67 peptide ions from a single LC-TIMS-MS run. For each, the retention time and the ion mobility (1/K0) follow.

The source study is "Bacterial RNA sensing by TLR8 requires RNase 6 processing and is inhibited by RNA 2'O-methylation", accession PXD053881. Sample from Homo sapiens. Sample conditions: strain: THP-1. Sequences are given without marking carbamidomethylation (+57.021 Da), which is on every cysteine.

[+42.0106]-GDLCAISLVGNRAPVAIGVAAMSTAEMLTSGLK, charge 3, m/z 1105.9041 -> 1/K0 1.106, RT 85.3 min
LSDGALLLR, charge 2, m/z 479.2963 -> 1/K0 0.826, RT 47.4 min
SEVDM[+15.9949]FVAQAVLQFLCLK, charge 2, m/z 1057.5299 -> 1/K0 1.198, RT 95.3 min
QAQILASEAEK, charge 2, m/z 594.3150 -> 1/K0 0.899, RT 17.6 min
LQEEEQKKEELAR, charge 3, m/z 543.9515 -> 1/K0 0.810, RT 7.2 min
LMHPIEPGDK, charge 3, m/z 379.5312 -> 1/K0 0.737, RT 14.6 min
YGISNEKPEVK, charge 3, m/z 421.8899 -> 1/K0 0.752, RT 14.5 min
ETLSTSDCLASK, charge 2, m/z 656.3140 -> 1/K0 0.938, RT 21.4 min
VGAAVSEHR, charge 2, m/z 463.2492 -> 1/K0 0.797, RT 3.2 min
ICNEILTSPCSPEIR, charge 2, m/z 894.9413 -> 1/K0 1.088, RT 54.1 min
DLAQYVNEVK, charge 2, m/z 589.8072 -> 1/K0 0.907, RT 58.4 min
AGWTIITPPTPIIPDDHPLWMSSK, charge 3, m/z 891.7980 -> 1/K0 0.972, RT 87.2 min
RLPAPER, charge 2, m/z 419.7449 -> 1/K0 0.752, RT 6.6 min
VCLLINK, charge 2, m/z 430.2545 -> 1/K0 0.773, RT 34.8 min
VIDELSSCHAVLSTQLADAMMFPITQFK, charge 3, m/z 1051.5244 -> 1/K0 1.068, RT 90.3 min
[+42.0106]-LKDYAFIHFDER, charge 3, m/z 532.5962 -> 1/K0 0.832, RT 65.3 min
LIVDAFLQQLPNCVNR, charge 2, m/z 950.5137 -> 1/K0 1.147, RT 85.9 min
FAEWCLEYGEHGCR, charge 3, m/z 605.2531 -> 1/K0 0.880, RT 50.9 min
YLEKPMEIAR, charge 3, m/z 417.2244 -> 1/K0 0.805, RT 27.9 min
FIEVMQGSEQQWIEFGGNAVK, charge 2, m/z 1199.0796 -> 1/K0 1.259, RT 83.3 min
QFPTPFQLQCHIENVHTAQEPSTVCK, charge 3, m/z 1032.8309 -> 1/K0 1.052, RT 95.9 min
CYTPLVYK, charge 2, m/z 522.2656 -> 1/K0 0.898, RT 33.9 min
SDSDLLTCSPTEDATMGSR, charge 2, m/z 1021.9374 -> 1/K0 1.132, RT 51.5 min
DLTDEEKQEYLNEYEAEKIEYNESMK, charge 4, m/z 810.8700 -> 1/K0 0.985, RT 64.8 min
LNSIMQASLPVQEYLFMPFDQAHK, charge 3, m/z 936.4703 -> 1/K0 0.974, RT 90.3 min
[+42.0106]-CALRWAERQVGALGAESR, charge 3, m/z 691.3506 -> 1/K0 0.918, RT 71.2 min
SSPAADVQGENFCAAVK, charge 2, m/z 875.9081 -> 1/K0 1.052, RT 42.7 min
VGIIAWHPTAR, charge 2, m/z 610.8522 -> 1/K0 0.942, RT 42.7 min
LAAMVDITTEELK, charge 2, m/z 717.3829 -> 1/K0 0.982, RT 67.0 min
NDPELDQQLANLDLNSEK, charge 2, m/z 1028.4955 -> 1/K0 1.149, RT 69.2 min
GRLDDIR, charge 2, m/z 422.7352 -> 1/K0 0.776, RT 9.1 min
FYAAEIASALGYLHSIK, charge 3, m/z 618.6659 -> 1/K0 0.945, RT 86.5 min
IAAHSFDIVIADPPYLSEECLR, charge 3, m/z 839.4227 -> 1/K0 0.945, RT 80.5 min
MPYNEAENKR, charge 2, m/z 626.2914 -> 1/K0 0.938, RT 7.5 min
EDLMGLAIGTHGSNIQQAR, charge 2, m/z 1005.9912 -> 1/K0 1.203, RT 60.2 min
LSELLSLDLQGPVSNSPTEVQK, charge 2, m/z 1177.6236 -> 1/K0 1.267, RT 78.8 min
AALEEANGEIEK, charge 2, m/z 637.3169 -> 1/K0 0.906, RT 20.9 min
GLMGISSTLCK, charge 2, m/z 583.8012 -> 1/K0 0.900, RT 51.5 min
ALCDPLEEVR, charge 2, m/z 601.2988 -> 1/K0 0.914, RT 52.8 min
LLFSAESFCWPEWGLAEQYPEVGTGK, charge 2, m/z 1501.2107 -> 1/K0 1.415, RT 92.3 min
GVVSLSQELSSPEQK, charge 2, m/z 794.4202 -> 1/K0 1.048, RT 50.1 min
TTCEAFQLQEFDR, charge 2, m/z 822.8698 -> 1/K0 1.033, RT 61.0 min
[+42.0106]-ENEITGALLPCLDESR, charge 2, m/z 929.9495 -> 1/K0 1.107, RT 82.2 min
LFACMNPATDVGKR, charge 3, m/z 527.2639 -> 1/K0 0.810, RT 41.7 min
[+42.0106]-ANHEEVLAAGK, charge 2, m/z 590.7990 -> 1/K0 0.940, RT 11.1 min
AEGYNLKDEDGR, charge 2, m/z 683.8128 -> 1/K0 0.947, RT 10.7 min
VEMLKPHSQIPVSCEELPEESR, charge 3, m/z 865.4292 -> 1/K0 1.000, RT 48.4 min
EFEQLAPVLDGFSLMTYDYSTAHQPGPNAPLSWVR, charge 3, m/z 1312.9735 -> 1/K0 1.149, RT 93.6 min
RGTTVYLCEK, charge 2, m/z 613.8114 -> 1/K0 0.909, RT 11.8 min
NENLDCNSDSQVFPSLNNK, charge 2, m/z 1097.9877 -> 1/K0 1.181, RT 54.0 min
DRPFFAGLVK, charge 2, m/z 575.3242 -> 1/K0 0.909, RT 59.3 min
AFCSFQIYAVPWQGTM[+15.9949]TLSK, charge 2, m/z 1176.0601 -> 1/K0 1.286, RT 84.5 min
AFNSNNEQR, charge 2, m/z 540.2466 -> 1/K0 0.841, RT 4.5 min
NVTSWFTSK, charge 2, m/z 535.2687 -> 1/K0 0.839, RT 51.7 min
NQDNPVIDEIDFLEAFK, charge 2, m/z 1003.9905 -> 1/K0 1.156, RT 93.5 min
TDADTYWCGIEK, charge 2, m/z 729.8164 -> 1/K0 0.973, RT 50.1 min
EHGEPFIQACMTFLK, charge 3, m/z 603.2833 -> 1/K0 0.843, RT 71.4 min
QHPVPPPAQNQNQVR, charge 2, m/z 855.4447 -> 1/K0 1.034, RT 8.4 min
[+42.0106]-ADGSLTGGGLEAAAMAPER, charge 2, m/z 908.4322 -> 1/K0 1.223, RT 71.6 min
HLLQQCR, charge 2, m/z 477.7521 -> 1/K0 0.808, RT 6.4 min
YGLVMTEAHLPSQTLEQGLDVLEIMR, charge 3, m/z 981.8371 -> 1/K0 1.071, RT 90.4 min
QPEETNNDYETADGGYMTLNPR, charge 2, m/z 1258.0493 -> 1/K0 1.275, RT 73.4 min
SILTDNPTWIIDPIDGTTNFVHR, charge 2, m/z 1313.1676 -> 1/K0 1.340, RT 87.2 min
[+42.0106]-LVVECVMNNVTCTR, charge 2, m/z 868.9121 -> 1/K0 1.087, RT 83.4 min
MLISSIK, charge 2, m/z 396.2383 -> 1/K0 0.753, RT 33.2 min
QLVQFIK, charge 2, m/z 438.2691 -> 1/K0 0.761, RT 45.7 min
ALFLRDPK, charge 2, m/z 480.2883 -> 1/K0 0.835, RT 24.0 min